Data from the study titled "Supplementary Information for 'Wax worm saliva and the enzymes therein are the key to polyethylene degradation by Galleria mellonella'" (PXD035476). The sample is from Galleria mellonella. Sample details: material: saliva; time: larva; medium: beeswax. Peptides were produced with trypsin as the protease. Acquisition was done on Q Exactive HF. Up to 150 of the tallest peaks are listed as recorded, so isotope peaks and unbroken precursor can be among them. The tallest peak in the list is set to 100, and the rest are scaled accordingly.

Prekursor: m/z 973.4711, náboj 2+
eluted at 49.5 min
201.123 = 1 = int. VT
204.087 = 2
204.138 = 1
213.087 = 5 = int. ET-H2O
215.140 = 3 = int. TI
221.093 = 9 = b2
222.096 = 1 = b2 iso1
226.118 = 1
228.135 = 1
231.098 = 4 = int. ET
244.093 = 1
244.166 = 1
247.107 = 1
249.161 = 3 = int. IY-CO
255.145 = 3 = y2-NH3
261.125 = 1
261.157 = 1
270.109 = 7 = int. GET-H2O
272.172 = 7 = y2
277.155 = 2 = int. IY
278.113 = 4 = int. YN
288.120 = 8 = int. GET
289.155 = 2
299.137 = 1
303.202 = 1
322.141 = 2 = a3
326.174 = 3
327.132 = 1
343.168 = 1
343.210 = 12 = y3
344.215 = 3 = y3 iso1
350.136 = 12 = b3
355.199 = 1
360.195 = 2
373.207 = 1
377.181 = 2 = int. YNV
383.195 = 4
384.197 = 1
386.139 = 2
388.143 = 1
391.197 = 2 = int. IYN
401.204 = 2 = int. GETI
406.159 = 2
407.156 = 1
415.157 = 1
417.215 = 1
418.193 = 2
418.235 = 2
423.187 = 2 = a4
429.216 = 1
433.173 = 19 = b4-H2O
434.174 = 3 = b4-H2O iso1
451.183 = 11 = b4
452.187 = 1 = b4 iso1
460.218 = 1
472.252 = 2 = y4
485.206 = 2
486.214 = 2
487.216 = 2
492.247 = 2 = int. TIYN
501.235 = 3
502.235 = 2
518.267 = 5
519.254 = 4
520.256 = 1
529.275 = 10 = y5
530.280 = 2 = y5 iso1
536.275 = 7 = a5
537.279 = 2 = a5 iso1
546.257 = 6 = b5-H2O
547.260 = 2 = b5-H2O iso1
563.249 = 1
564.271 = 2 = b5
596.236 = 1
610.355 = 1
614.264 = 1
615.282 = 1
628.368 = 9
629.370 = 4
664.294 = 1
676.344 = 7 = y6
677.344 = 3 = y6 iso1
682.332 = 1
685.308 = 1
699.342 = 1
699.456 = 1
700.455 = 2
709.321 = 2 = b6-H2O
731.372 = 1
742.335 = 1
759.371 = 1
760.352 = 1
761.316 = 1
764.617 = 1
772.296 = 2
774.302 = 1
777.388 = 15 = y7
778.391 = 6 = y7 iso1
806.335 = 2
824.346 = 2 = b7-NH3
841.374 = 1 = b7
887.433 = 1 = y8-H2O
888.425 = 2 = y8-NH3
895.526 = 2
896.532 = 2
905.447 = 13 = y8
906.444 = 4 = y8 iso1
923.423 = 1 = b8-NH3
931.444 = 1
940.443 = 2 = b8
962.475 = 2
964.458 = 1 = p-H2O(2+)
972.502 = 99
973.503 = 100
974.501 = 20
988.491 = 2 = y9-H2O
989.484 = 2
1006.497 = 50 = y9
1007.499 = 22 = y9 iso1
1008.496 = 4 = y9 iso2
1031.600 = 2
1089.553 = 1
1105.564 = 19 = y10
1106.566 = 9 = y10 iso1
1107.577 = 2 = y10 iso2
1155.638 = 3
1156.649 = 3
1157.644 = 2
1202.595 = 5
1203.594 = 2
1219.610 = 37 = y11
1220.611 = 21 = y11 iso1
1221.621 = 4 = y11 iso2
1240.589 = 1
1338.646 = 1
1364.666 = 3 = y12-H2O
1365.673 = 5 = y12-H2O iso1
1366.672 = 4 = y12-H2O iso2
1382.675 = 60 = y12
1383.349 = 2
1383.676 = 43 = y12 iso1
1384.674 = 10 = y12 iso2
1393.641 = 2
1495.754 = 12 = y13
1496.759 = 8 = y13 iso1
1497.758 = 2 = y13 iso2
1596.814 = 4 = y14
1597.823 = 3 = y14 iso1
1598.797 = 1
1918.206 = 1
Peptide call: YGETIYNVTQTFGEAPR
Match confidence: 0.99
Mods: none | Monoisotopic mass: 1944.9218 Da | Intensity explained: 60% | Bond coverage: 14 of 16 | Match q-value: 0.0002 | Order not fixed by the main ion series: Y1-G2, P16-R17